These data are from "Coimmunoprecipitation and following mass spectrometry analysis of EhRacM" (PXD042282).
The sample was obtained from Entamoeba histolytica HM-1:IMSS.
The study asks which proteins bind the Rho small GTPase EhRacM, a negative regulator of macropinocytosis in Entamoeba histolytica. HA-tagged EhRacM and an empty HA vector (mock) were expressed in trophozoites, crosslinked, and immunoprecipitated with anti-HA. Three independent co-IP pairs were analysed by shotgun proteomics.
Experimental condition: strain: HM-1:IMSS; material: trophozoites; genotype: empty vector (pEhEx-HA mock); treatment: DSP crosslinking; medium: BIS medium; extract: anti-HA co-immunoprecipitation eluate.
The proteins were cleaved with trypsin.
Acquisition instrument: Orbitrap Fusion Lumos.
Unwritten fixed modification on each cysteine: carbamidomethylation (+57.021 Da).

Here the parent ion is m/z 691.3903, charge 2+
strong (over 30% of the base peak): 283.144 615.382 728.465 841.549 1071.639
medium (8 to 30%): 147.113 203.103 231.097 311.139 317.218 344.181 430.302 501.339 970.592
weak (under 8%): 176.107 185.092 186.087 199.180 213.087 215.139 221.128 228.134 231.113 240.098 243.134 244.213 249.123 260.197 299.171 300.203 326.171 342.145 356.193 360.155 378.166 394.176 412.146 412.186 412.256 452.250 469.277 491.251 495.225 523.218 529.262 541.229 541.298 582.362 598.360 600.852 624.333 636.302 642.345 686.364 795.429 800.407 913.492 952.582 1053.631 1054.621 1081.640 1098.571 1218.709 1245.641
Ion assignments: 147.11 -> y1, 186.09 -> int NA, 203.10 -> int TE-CO, 213.09 -> int TE-H2O, 215.14 -> int EL-CO, 221.13 -> int FT-CO, 228.13 -> int IN, 231.10 -> int TE, 231.11 -> int FT-H2O, 243.13 -> int EL, 249.12 -> int FT, 260.20 -> y2, 283.14 -> a2, 299.17 -> int INA, 311.14 -> b2, 317.22 -> y3, 326.17 -> int TEL-H2O, 344.18 -> int TEL, 356.19 -> int NALG, 360.16 -> int FTE-H2O, 378.17 -> int FTE, 394.18 -> b3-H2O, 412.19 -> b3, 412.26 -> int LINA, 430.30 -> y4, 491.25 -> int FTEL, 501.34 -> y5, 523.22 -> b4-H2O, 541.23 -> b4, 598.36 -> y6-NH3, 600.85 -> y11-H2O 2+, 615.38 -> y6, 636.30 -> b5-H2O, 728.47 -> y7, 841.55 -> y8, 952.58 -> y9-H2O, 970.59 -> y9, 1053.63 -> y10-H2O, 1054.62 -> y10-NH3, 1071.64 -> y10, 1218.71 -> y11
Leading candidate: YFTELINALGLK
Reliability: 0.99
PTMs: none; Calculated mass: 1380.7653 Da; Precursor mass error: +0.5 ppm; Bond coverage: 11 of 11; Protein: 19S cap proteasome S2 subunit (EHI_198010, C4MB71); Residues: 288-299; Protein's organism: Entamoeba histolytica; Order taken from the database: none